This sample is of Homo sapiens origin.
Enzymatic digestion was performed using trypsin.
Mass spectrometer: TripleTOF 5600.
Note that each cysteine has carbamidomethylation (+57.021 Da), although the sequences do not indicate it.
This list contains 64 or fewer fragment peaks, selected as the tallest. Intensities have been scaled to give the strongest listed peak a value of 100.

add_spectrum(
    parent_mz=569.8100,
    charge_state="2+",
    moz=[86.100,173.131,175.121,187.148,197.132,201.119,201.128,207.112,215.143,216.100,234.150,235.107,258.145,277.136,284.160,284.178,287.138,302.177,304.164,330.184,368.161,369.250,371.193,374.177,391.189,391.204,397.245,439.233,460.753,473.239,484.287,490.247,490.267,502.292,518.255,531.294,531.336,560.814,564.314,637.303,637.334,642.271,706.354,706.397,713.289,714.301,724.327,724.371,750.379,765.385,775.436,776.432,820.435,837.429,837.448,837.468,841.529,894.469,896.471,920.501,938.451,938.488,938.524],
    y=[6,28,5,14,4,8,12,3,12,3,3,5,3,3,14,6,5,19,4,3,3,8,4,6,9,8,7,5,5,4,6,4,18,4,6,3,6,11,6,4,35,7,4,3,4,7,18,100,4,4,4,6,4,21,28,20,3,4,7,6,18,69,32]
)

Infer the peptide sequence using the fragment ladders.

Precursor (2+) at m/z 569.8100: neutral mass 1137.605 Da.

y ladder as read from the C-terminus, with water plus a proton (19.018) as the base:
y1 175.121: +156.103 = R
y2 304.164: +129.043 = E
y3 391.189: +87.025 = S
y4 490.267: +99.078 = V
y5 637.334: +147.067 = F
y6 724.371: +87.037 = S
y7 837.448: +113.077 = L/I
y8 938.488: +101.040 = T
Last y ion to whole peptide (MH+): 200.12 = possibly L/I + S, or T + V

The b series goes from the N-terminus, and its starting value is a proton (1.007):
b2 201.128: +200.121 = possibly L/I + S, or T + V
b3 302.177: +101.049 = T
b5 502.292: +200.115 = possibly L/I + S, or T + V

The steps fix [200.121 Da]TLSFVSER, where a mass stands for residues that they leave open. Read L as L or I.

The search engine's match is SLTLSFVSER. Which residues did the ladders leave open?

SL weighs 200.116, for the gap of 200.121.
Calculated mass 1137.603 Da; observed 1137.605 Da.

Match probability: 0.99
Peak labels: 86.10 imm. L/I, 173.13 a2, 175.12 y1, 187.15 int. LT-CO, 197.13 int. LT-H2O, 201.13 b2, 215.14 int. LT, 284.16 b3-H2O, 287.14 y2-NH3, 302.18 b3, 304.16 y2, 374.18 y3-NH3, 391.19 y3, 397.25 b4-H2O, 460.75 y8-H2O++, 473.24 y4-NH3, 484.29 b5-H2O, 490.27 y4, 502.29 b5, 560.81 precursor-H2O++, 637.33 y5, 706.35 y6-H2O, 724.37 y6, 820.44 y7-NH3, 837.45 y7, 920.50 y8-H2O, 938.49 y8